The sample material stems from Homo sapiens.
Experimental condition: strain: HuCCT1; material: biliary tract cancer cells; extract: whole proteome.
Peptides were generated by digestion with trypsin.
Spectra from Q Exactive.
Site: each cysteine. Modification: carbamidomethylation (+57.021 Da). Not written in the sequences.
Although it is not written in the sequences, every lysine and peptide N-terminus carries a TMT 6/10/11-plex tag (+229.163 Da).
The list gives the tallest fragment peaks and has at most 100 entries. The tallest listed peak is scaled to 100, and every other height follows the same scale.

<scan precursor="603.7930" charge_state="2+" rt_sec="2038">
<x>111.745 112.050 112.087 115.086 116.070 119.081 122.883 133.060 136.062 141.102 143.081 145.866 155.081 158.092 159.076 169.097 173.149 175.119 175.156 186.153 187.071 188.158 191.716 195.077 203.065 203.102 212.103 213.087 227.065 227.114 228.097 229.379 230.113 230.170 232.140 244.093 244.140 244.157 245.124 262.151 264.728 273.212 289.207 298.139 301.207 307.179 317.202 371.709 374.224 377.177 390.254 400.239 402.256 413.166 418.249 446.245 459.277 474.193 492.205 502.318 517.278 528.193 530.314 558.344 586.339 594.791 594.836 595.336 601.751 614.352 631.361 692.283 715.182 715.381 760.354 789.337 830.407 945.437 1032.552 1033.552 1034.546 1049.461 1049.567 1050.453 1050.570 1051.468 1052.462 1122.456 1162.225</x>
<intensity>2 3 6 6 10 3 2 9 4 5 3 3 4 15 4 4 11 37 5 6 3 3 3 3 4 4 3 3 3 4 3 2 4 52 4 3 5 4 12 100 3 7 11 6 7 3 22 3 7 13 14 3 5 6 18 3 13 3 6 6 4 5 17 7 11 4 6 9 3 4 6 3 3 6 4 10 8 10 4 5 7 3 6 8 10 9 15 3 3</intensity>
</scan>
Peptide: STPAEDDSR
Certainty: 0.99
Modified residues: only the fixed ones
Formula: C45[13C]4H80N13[15N]O21
Theoretical neutral mass: 1205.5727 Da
Precursor mass error: -1.0 ppm
Bond coverage: 8 of 8
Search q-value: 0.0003
Measured neutral mass: 1205.571 Da
Stretches of unproven order: none
Annotated peaks:
112.087 → immonium R-NH3
141.102 → internal-PA-CO
158.092 → y1-NH3
169.097 → internal-PA
175.119 → y1
203.065 → internal-DS
230.170 → tag ion
244.140 → y2-H2O
245.124 → y2-NH3
262.151 → y2
289.207 → a1
298.139 → internal-PAE
317.202 → b1
377.177 → y3
390.254 → a2
400.239 → b2-H2O
413.166 → internal-PAED
418.249 → b2
474.193 → y4-H2O
492.205 → y4
528.193 → internal-PAEDD
558.344 → a4
586.339 → b4
594.791 → p-H2O^2
692.283 → y6
715.381 → b5
789.337 → y7
830.407 → b6
945.437 → b7